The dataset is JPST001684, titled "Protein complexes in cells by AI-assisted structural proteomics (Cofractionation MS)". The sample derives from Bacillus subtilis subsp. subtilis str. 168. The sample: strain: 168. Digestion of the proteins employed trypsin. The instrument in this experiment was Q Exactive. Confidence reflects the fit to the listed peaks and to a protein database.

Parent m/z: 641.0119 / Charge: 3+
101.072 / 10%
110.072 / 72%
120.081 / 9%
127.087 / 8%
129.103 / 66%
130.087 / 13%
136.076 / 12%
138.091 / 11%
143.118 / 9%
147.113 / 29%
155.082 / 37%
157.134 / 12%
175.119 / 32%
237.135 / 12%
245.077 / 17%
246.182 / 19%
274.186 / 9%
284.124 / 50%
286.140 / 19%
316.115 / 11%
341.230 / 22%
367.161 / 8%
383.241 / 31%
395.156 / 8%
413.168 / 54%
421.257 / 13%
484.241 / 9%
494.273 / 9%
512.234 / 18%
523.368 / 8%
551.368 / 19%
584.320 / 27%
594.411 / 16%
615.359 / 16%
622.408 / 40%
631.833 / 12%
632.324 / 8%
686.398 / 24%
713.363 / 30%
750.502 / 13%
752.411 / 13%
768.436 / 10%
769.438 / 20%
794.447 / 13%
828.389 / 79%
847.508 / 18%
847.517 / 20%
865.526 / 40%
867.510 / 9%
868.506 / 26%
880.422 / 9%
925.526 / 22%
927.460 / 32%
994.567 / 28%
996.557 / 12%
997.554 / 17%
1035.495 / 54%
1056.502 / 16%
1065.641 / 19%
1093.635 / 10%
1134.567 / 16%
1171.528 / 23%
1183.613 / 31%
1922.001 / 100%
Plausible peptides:
- ALRPIAKDEVDEYFVR, 0.99
Modifications: none
Calculated monoisotopic mass: 1920.0105 Da
Intensity explained: 36%
Backbone bonds with an ion: 12 of 15
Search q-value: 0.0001
Taxon: Bacillus subtilis
Neutral mass: 1920.014 Da
Order taken from the database: A1-R3, P4-I5
Identified fragments:
  175.119 y1
  274.186 y2
  421.257 y3
  584.320 y4
  713.363 y5
  828.389 y6
  927.460 y7
  1056.502 y8
  1171.528 y9
  341.230 b3
  551.368 b5
  622.408 b6
  750.502 b7
  865.526 b8
  994.567 b9
  1093.635 b10
  847.517 b8-18
  157.134 a2
  523.368 a5
  594.411 a6
  1065.641 a10
  120.081 imm(F)
  136.076 imm(Y)